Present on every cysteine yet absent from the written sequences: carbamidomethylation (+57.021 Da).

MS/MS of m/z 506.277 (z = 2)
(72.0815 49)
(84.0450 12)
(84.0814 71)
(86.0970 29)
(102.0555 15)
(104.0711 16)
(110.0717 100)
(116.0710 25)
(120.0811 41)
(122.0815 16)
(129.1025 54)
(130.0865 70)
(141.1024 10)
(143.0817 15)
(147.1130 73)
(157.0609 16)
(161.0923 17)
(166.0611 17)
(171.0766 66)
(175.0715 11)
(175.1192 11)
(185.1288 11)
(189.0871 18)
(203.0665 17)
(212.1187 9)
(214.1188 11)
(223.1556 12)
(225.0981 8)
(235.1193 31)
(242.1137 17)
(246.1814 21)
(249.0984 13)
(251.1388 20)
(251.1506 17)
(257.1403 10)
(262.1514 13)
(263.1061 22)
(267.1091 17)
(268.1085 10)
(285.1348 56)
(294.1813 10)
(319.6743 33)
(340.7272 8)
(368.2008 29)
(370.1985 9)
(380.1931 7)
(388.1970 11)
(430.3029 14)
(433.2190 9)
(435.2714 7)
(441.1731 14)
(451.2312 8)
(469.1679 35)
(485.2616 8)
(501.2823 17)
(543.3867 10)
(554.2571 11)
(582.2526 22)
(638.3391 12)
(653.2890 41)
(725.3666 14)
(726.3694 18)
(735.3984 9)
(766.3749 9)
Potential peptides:
1. SDEHIALVK, very strong
PTMs: none; Formula: C44H74N12O15; Share of listed intensity explained: 49%; Neutral mass: 1010.539 Da
Peak assignments:
(72.0815 49) = imm V
(84.0450 12) = imm E-H2O
(84.0814 71) = imm K-NH3
(86.0970 29) = imm L/I
(102.0555 15) = imm E
(104.0711 16) = ?
(110.0717 100) = imm H
(116.0710 25) = ?
(120.0811 41) = ?
(122.0815 16) = ?
(129.1025 54) = y1-H2O
(130.0865 70) = y1-NH3
(141.1024 10) = ?
(143.0817 15) = ?
(147.1130 73) = y1
(157.0609 16) = ?
(161.0923 17) = ?
(166.0611 17) = ?
(171.0766 66) = ?
(175.0715 11) = a2
(175.1192 11) = ?
(185.1288 11) = ?
(189.0871 18) = ?
(203.0665 17) = b2
(212.1187 9) = ?
(214.1188 11) = ?
(223.1556 12) = ?
(225.0981 8) = ?
(235.1193 31) = ?
(242.1137 17) = ?
(246.1814 21) = y2
(249.0984 13) = ?
(251.1388 20) = ?
(251.1506 17) = ?
(257.1403 10) = ?
(262.1514 13) = ?
(263.1061 22) = ?
(267.1091 17) = ?
(268.1085 10) = ?
(285.1348 56) = ?
(294.1813 10) = ?
(319.6743 33) = ?
(340.7272 8) = y6^2
(368.2008 29) = ?
(370.1985 9) = ?
(380.1931 7) = EHI internal
(388.1970 11) = ?
(430.3029 14) = y4
(433.2190 9) = ?
(435.2714 7) = HIAL internal
(441.1731 14) = a4
(451.2312 8) = EHIA internal
(469.1679 35) = b4
(485.2616 8) = ?
(501.2823 17) = ?
(543.3867 10) = y5
(554.2571 11) = a5
(582.2526 22) = b5
(638.3391 12) = ?
(653.2890 41) = b6
(725.3666 14) = ?
(726.3694 18) = ?
(735.3984 9) = ?
(766.3749 9) = b7

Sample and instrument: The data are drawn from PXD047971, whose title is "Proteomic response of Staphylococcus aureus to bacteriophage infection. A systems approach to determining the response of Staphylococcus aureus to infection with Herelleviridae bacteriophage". The analysed material came from Staphylococcus aureus. Sample details: strain: SA191REV (sequence type 239); material: cells; medium: LB. The digestion used trypsin. Instrument: Q Exactive HF.